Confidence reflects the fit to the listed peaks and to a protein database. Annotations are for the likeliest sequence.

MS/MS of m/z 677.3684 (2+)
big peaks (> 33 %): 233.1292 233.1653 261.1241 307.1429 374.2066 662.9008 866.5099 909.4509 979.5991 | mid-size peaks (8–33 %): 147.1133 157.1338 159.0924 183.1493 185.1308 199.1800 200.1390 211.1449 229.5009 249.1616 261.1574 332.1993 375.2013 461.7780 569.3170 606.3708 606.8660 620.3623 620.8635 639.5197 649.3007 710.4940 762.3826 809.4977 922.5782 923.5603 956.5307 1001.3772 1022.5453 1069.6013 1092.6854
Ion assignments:
y7: 909.4509
y2: 307.1429
b3: 332.1993
y8: 1022.5453
a2: 157.1338
y6: 762.3826
y5: 649.3007
y1: 147.1133
b2: 185.1308
FLN internal: 375.2013
Proposed peptide: LAFLFLNDIC[+57.0215]K (firm, 99%)
Modifications: carbamidomethylation on C10
Chemical formula: C64H100N14O16S
Monoisotopic mass: 1352.7162 Da
Mass error: +4.4 ppm
Bond coverage: 7 of 10
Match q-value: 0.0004
Observed mass: 1352.722 Da
Stretches of unproven order: L1-A2, N7-I9

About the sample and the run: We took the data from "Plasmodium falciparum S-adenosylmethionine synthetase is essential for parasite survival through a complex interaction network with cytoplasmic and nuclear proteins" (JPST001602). Experimental condition: organism: Plasmodium falciparum; strain: NF54; extract: streptavidin pull-down of biotinylated proteins; method: nanoLC-MS/MS Orbitrap Exploris 480 DDA positive mode. The proteins underwent trypsin digestion. Fragmentation = HCD.